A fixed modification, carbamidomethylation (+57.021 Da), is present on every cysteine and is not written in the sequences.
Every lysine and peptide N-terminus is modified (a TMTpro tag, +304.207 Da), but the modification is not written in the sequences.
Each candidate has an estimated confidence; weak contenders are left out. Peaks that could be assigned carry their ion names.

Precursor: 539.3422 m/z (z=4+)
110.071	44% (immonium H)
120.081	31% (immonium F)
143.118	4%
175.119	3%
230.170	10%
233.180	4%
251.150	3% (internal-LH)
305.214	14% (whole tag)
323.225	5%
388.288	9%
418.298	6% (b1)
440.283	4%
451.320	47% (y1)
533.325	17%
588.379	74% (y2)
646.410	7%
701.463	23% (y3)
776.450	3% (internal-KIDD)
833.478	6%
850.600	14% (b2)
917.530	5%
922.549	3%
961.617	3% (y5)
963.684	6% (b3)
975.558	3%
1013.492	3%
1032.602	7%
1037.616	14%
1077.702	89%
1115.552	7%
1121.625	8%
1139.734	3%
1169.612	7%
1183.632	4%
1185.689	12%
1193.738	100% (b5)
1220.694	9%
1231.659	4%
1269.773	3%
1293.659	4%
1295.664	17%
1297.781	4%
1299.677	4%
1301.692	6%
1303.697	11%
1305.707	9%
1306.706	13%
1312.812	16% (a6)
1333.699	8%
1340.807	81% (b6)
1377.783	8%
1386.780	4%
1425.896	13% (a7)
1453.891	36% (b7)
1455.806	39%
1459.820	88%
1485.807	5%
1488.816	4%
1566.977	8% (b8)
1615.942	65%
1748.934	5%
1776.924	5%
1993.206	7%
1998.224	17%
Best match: LKIDDFILHK
Est. probability: 99%
Theoretical neutral mass: 2153.3394 Da | Share of listed intensity explained: 48% | From protein: Protein kinase C theta type (Prkcq, Q9WTQ0) | Protein's organism: Rattus norvegicus

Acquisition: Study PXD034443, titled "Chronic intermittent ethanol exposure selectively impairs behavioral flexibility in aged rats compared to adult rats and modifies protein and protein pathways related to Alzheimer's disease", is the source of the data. Organism of origin: Rattus norvegicus. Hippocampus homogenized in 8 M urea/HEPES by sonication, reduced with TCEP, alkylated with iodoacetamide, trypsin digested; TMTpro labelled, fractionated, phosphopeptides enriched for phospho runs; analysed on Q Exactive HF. The sample: material: hippocampus; time: young adult (8 weeks old at start); tmt mix: ethanol gavage and water gavage rats; fraction: 18. Digest: trypsin. The mass spectrometer was Q Exactive HF.